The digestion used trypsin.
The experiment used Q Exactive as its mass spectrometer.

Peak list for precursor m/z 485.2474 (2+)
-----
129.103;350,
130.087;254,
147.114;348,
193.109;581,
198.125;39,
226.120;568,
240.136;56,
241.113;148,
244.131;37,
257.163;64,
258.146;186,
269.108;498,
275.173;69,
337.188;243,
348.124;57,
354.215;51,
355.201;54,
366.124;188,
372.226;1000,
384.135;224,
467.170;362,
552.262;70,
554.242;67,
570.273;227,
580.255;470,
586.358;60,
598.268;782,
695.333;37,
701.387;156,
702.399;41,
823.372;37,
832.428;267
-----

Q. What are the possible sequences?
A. HMDTLPQK
Confidence: 0.99
Runners-up: n/a

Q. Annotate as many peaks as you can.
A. 129.103 -> y1-H2O | 130.087 -> y1-NH3 | 147.114 -> y1 | 198.125 -> int. PQ-CO | 226.120 -> int. PQ | 241.113 -> a2 | 257.163 -> y2-H2O | 258.146 -> y2-NH3 | 269.108 -> b2 | 275.173 -> y2 | 348.124 -> int. MDT | 354.215 -> y3-H2O | 355.201 -> y3-NH3 | 366.124 -> b3-H2O | 372.226 -> y3 | 384.135 -> b3 | 467.170 -> b4-H2O | 570.273 -> a5 | 580.255 -> b5-H2O | 586.358 -> y5 | 598.268 -> b5 | 701.387 -> y6 | 832.428 -> y7